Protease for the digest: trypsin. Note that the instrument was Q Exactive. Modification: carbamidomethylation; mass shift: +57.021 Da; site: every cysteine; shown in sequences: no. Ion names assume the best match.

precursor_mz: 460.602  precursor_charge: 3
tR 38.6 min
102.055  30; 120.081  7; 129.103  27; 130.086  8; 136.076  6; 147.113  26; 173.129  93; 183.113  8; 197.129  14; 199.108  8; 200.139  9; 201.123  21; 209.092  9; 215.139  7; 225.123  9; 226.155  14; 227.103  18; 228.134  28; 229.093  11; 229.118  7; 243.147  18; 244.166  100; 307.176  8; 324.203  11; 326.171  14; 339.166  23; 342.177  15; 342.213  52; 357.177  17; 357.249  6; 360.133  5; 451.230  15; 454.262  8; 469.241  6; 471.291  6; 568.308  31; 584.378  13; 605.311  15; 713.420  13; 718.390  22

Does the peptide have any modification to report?
None to report.

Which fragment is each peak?
147.113 y1, 244.166 y2, 357.249 y3, 471.291 y4, 584.378 y5, 713.420 y6, 243.147 b2, 342.213 b3, 568.308 b5, 129.103 y1-H2O, 130.086 y1-NH3, 226.155 y2-H2O, 454.262 y4-NH3, 324.203 b3-H2O, 326.171 int VPE, 339.166 int ELN-H2O, 357.177 int ELN, 102.055 imm. E

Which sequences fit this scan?
NKVPEVELNIPK
Confidence in the match: near certain, 99%